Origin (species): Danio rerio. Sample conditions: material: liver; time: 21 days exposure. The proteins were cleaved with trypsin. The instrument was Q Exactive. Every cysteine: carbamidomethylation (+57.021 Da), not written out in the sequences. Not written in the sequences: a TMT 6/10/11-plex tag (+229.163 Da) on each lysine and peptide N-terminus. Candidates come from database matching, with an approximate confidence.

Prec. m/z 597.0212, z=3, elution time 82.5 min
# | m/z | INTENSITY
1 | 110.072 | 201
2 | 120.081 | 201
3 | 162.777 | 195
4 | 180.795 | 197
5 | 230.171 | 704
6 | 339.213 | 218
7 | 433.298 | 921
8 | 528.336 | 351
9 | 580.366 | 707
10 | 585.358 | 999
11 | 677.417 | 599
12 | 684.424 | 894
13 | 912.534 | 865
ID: QAVGVIDLSPFGK - 99%
Modifications: only the fixed ones | Formula: C77[13C]8H139N17[15N]2O22 | Mass error: -7.5 ppm | Matched intensity: 92% | From protein: Dimethylglycine dehydrogenase, mitochondrial (dmgdh, A0AC58IBU5) | Residues: 525-537 | Protein's organism: Danio rerio | Observed mass: 1788.042 Da | Termini: one end was not made by the enzyme | Order not fixed by the main ion series: Q1-V3, I6-D7, L8-S9, G12-K13
Ion assignments:
120.081,imm. F
230.171,intact tag
339.213,y4 2+
433.298,y2
528.336,b3
580.366,y3
585.358,b4
677.417,y4
684.424,b5
912.534,b7